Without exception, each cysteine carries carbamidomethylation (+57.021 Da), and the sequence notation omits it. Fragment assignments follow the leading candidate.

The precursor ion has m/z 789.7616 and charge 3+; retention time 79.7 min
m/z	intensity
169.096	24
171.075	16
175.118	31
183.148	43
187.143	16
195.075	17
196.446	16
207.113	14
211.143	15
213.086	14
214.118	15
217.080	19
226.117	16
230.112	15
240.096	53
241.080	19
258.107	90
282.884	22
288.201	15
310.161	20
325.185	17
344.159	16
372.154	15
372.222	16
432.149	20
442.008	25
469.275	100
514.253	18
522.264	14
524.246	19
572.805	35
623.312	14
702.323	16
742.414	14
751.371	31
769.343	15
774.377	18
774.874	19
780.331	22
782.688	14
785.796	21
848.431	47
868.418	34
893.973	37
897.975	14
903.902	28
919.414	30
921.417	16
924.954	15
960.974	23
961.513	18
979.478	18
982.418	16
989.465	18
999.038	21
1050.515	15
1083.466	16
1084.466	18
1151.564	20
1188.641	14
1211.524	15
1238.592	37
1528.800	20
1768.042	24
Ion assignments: a2 at 230.11; b2-H2O at 240.10; b2-NH3 at 241.08; b2 at 258.11; internal NIP at 325.19; y3 at 372.22; y4 at 469.28; y13(2+) at 742.41; y16(2+) at 893.97; y8 at 961.51; y18(2+) at 999.04; y10 at 1188.64
Possible peptides:
  EQIPITDSPVVVQQHNIPPQK, 90%
Elemental formula: C105H171N29O33 | Calculated monoisotopic mass: 2366.2594 Da | Precursor error: +1.5 ppm | Matched intensity: 28% | Cleavages seen: 8 of 20 | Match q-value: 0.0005 | Source protein: Nuclear pore complex protein Nup155 (NUP155, A0A671YH61) | Location: 476-496 | Taxon: Sparus aurata | Residues the ladder does not order: E1-Q2, P4-I5, T6-S8, P9-V11, V12-Q13, Q14-I17, P19-K21

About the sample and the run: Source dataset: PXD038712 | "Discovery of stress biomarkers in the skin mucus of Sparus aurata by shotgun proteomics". The analysed material came from Sparus aurata. The sample: material: skin mucus; treatment: hypoxia. The peptides result from digestion with trypsin. The instrument in this experiment was Q Exactive.